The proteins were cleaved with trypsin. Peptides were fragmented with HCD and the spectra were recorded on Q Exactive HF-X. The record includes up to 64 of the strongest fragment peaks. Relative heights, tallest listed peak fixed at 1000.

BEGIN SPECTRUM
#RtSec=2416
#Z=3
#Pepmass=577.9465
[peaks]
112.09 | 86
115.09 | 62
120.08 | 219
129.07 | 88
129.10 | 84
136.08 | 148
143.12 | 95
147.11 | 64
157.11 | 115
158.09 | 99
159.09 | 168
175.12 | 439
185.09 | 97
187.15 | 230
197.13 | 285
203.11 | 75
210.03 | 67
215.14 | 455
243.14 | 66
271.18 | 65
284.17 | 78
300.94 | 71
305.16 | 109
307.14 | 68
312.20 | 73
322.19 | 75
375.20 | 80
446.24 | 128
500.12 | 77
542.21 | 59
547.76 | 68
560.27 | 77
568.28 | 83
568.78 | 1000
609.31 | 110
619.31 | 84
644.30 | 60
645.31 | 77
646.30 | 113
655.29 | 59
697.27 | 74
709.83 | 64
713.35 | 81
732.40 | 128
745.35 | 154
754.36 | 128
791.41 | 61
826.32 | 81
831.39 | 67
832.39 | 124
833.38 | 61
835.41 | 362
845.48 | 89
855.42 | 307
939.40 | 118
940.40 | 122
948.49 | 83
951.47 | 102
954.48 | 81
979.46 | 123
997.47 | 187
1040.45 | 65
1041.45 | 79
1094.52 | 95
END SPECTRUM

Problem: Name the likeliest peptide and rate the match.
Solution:
- EIADM(+15.99)AHLPEYAAER - 99%

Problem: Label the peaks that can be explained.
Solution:
112.09	R-NH3 immonium
136.08	Y immonium
157.11	y1-H2O
158.09	y1-NH3
175.12	y1
215.14	a2
243.14	b2
322.19	internal-AHL
375.20	y3
446.24	y4
609.31	y5
709.83	y12(2+)
713.35	y13-CH4SO(2+)
745.35	y13(2+)
835.41	y7
948.49	y8
Probably co-isolated: TPLIISGQAEK (2+, m/z 578.84): y1 147.11, b3 312.20, y6 619.31, y7 732.40, y8 845.48